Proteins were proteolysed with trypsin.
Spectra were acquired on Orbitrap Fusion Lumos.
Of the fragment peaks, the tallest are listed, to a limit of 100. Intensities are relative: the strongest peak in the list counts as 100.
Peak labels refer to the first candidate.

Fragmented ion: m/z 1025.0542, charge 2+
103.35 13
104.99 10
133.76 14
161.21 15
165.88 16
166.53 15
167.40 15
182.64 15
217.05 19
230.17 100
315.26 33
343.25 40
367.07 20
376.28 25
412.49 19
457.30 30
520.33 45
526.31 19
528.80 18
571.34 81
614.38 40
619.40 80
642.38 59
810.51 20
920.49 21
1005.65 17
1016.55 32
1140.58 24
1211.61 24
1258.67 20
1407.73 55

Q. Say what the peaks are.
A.
230.17 → intact tag
571.34 → b3
619.40 → y4
642.38 → b4
1407.73 → y12
520.33 → y3
614.38 → a4
343.25 → b1
315.26 → a1
1016.55 → prec-NH3++
457.30 → b2
376.28 → y1
1211.61 → y10
1140.58 → y9
920.49 → y7
1258.67 → b10

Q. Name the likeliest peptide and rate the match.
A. (+229.16)-LNNAPVAGYEGDVGSK(+229.16)
Confidence in the match: 99%
Could also be: nothing close

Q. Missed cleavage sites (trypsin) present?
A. No.

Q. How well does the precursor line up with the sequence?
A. Theory gives m/z 1025.0545; the error is then -0.3 ppm.

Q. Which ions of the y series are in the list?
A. y1, y3, y4, y7, y9, y10 and y12.